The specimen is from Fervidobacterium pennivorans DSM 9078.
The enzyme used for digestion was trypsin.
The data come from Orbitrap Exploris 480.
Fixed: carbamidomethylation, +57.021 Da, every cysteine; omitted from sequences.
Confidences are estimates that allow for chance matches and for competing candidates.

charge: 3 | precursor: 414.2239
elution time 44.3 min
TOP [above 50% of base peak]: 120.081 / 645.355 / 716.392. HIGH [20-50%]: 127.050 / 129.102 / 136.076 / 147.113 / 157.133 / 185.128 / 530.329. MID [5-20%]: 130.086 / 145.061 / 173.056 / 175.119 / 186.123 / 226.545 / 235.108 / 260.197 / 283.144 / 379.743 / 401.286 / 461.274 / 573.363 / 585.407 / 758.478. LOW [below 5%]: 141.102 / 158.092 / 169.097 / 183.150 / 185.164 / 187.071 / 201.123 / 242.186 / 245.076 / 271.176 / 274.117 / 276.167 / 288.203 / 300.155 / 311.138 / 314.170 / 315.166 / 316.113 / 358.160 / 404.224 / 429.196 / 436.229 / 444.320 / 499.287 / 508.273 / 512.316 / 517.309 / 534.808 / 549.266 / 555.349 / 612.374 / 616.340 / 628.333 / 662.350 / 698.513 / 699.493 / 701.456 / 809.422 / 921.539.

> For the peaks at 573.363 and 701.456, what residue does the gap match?
The gap equals 128.093 and corresponds to lysine (K), which has a residue mass of 128.095.

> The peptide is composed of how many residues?
Residues: 11.

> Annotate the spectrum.
immonium F (120.08) | y1-H2O (129.10) | y1-NH3 (130.09) | immonium Y (136.08) | a2 (145.06) | y1 (147.11) | b2 (173.06) | y2-H2O (242.19) | y2 (260.20) | int. EAL (314.17) | int. GKE (315.17) | y7²⁺ (379.74) | y4 (444.32) | y8²⁺ (461.27) | y9²⁺ (534.81) | y5-H2O (555.35) | y5 (573.36) | y6 (701.46) | y7 (758.48) | y8 (921.54)

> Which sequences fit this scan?
#1 GDFYGKEALLK (very high)

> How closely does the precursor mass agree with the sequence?
The calculated m/z equals 414.2239; accordingly, the error equals -0.1 ppm.